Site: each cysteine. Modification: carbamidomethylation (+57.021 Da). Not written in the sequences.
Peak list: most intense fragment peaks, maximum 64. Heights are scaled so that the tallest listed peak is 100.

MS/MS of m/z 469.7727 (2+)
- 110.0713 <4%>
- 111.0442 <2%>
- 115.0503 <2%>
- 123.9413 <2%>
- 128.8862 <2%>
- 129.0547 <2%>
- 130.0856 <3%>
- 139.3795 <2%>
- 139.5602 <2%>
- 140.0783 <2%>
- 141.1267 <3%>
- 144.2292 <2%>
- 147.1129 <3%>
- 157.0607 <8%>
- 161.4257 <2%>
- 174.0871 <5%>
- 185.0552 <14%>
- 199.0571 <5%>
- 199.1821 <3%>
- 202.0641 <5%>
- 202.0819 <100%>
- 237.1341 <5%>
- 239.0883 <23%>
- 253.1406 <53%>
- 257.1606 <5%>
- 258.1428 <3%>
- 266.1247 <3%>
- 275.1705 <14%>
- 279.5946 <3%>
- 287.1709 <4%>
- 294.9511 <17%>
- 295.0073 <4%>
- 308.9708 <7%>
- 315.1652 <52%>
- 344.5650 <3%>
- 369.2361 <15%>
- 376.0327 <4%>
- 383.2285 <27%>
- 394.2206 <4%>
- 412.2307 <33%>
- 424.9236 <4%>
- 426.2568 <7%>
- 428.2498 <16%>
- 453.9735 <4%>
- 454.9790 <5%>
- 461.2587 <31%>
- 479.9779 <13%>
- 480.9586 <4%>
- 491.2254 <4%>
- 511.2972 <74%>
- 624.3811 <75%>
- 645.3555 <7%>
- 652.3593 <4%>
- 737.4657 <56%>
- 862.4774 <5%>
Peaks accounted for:
110.0713,immonium H
130.0856,y1-NH3+
147.1129,y1+
174.0871,a2+
185.0552,b2-NH3+
202.0819,b2+
237.1341,VH internal
257.1606,y2-H2O+
258.1428,y2-NH3+
266.1247,HQ internal
275.1705,y2+
287.1709,a3+
315.1652,b3+
369.2361,y6++
394.2206,y3-H2O+
412.2307,y3+
426.2568,y7++
428.2498,b4+
461.2587,p-NH3++
511.2972,y4+
624.3811,y5+
737.4657,y6+
Call: SNLIVHQK
ID confidence: 99%
Chemical formula: C41H71N13O12
Matched intensity: 69%
Cleavages seen: 7 of 7
Neutral mass: 937.531 Da
Order not fixed by the main ion series: none

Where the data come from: Sample organism: Homo sapiens. Proteolysis: trypsin. Method used for fragmentation: HCD.